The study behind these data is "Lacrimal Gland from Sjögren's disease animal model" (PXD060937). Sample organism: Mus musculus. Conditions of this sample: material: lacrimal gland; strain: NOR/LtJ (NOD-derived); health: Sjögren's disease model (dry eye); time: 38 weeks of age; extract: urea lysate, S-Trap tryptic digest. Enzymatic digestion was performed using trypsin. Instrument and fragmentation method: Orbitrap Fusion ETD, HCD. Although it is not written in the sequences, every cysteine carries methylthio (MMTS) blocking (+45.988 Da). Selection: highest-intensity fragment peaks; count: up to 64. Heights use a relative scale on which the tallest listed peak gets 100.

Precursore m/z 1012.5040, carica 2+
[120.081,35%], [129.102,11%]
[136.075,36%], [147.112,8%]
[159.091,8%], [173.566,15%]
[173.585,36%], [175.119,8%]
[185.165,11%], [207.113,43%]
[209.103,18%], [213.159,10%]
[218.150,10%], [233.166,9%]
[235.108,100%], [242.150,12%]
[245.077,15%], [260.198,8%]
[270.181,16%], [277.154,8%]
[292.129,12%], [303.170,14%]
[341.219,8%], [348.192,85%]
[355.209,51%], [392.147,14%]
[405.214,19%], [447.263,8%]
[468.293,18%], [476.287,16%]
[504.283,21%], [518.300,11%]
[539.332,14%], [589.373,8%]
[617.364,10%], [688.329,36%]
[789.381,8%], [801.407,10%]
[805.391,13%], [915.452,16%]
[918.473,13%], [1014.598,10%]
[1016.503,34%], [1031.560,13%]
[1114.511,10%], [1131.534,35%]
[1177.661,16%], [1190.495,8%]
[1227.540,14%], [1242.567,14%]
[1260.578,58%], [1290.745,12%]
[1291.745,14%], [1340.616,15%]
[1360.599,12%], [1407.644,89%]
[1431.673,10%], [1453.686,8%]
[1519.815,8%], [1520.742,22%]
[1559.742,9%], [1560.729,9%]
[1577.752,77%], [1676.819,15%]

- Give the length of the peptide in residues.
  The peptide has 18 residues.

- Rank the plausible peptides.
  AYLVGLFEDTNLCAIHAK (99%)

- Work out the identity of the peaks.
  120.08 imm F, 129.10 y1-18, 136.08 imm Y, 147.11 y1, 185.17 LV-28 internal, 207.11 a2, 209.10 HA internal, 213.16 LV internal, 218.15 y2, 235.11 b2, 245.08 ED internal, 270.18 LVG internal, 277.15 YL internal, 348.19 b3, 355.21 y3, 392.15 FED internal, 447.26 b4, 468.29 y4, 476.29 a5, 504.28 b5, 539.33 y5, 589.37 a6, 617.36 b6, 688.33 y6, 789.38 y14^2, 801.41 y7, 915.45 y8, 1016.50 y9, 1114.51 y10-17, 1131.53 y10, 1242.57 y11-18, 1260.58 y11, 1407.64 y12, 1520.74 y13, 1559.74 y14-18, 1560.73 y14-17, 1577.75 y14, 1676.82 y15